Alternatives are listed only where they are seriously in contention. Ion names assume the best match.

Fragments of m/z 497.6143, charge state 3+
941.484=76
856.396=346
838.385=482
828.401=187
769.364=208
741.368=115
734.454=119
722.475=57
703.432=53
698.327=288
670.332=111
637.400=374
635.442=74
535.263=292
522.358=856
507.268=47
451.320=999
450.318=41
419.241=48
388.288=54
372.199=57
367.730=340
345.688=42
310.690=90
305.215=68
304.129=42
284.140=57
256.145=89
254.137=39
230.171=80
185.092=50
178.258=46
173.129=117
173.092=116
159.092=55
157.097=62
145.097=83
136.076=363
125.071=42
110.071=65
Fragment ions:
451.320 → y1
522.358 → y2
635.442 → y3
722.475 → y4
372.199 → b3
535.263 → b4
698.327 → b5
769.364 → b6
856.396 → b7
838.385 → b7-H2O
507.268 → a4
670.332 → a5
741.368 → a6
828.401 → a7
136.076 → immonium Y
305.215 → intact tag
Candidate: RNTYYASIAK(tmtpro)
ID confidence: confident
Modified residues: a TMTpro tag on K10
Formula: C61[13C]7H108N16[15N]2O19
Neutral mass: 1489.821 Da

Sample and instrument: The sample was taken from Mus musculus. Conditions of this sample: material: heart. enzyme=trypsin. Spectra from Orbitrap Fusion Lumos, fragmentation method HCD.